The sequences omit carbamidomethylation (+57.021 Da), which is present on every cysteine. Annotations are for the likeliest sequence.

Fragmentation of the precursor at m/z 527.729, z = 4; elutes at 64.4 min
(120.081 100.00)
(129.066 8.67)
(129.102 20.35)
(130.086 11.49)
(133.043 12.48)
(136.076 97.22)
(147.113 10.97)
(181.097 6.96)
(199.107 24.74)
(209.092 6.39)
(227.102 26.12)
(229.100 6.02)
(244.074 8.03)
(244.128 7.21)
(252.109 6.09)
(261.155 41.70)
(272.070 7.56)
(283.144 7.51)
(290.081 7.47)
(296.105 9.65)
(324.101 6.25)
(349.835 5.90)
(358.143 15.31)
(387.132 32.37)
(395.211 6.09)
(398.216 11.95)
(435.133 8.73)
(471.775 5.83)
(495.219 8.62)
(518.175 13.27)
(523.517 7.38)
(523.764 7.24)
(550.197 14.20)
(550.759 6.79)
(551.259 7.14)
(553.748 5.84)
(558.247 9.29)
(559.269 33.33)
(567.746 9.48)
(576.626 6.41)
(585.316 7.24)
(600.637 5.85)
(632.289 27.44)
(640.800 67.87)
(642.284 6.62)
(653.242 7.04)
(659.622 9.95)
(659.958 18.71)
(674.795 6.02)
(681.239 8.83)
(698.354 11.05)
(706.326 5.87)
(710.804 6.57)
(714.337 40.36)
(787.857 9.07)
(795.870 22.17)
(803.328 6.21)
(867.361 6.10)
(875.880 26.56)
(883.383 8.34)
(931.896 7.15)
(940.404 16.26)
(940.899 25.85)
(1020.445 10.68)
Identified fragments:
147.113 → y1
261.155 → y2
398.216 → y3
558.247 → y4
559.269 → y9++
640.800 → y10++
714.337 → y11++
795.870 → y12++
875.880 → y13++
940.404 → y14++
659.622 → y15+++
229.100 → b2
358.143 → b3
518.175 → b4
681.239 → b5
129.102 → y1-H2O
130.086 → y1-NH3
244.128 → y2-NH3
550.759 → y9-NH3++
632.289 → y10-NH3++
867.361 → y13-NH3++
931.896 → y14-NH3++
653.242 → a5
199.107 → int. PE-CO
209.092 → int. PE-H2O
227.102 → int. PE
252.109 → int. HN
272.070 → int. EC-H2O
290.081 → int. EC
296.105 → int. CY-CO
324.101 → int. CY
387.132 → int. PEC
550.197 → int. PECY
120.081 → imm F
133.043 → imm C(cam)
136.076 → imm Y
551.259 → y9-NH3++ 13C
659.958 → y15+++ 13C
940.899 → y14++ 13C
Proposed peptide: MPECYFYARFNACHNK
Posterior probability: 99%
Molecular formula: C93H130N26O25S3
Monoisotopic mass: 2106.8863 Da
Explained intensity: 82%
Cleavages seen: 11 of 15
Protein match: Cleavage and polyadenylation specificity factor subunit 4 (LOC113497864, A0A7E5VYL7)
Position in protein: 94-109
Species: Trichoplusia ni
Observed mass: 2106.887 Da
Stretches of unproven order: A8-A12

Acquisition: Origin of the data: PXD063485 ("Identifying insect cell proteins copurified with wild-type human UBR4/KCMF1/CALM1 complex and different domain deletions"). The sample under study is from Trichoplusia ni. Experimental condition: strain: High Five cells; material: purified recombinant human UBR4/KCMF1/CALM1 complex with copurified insect proteins; extract: HisTrap affinity and size-exclusion purification. Proteins were subjected to digestion with trypsin. Setup: Orbitrap Exploris 480, HCD.